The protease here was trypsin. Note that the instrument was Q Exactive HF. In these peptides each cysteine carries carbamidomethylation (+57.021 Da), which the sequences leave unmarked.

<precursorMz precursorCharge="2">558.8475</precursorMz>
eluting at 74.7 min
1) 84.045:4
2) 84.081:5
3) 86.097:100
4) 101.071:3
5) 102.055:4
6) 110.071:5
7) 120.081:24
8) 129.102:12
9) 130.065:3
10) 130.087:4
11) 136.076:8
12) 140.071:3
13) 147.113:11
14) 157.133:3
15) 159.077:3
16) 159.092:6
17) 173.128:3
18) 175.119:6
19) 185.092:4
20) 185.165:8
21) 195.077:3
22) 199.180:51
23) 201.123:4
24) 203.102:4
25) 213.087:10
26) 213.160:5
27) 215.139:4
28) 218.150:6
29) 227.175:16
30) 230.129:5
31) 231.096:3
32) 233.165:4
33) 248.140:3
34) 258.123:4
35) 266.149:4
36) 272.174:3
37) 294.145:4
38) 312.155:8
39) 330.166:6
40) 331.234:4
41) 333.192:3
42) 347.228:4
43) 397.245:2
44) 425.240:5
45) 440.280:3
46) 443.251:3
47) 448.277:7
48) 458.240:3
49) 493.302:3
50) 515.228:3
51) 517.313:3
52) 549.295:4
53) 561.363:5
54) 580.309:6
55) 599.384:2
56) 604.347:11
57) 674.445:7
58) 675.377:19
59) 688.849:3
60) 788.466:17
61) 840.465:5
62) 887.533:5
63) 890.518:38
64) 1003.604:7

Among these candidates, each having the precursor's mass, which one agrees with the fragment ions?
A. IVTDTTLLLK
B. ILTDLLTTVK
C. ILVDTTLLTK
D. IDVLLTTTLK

B. The counts of b and y ions that match are 3 for A, 9 for B, 4 for C and 2 for D.

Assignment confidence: near certain, 99%
Interpreted peaks: y1 +K 147.11 | y3 +TV 347.23 | y4 +T 448.28 | y5 +L 561.36 | y6 +L 674.45 | y8 +TD 890.52 | y9 +L 1003.60 | b2 +IL 227.18 | b4 +TD 443.25 | y1-H2O 129.10 | y1-NH3 130.09 | y9-H2O²⁺ 493.30 | b4-H2O 425.24 | a2 199.18 | TV-CO internal 173.13 | TT-H2O internal 185.09 | TV internal 201.12 | TT internal 203.10 | LT internal 215.14 | K-NH3 immonium 84.08 | L/I immonium 86.10
Another precursor seems to contribute: ETVLASWLAK/2 at m/z 559.32, with y2 218.15 | b2 231.10 | b3 330.17 | y3 331.23 | y4 517.31 | y5 604.35 | y7 788.47 | y8 887.53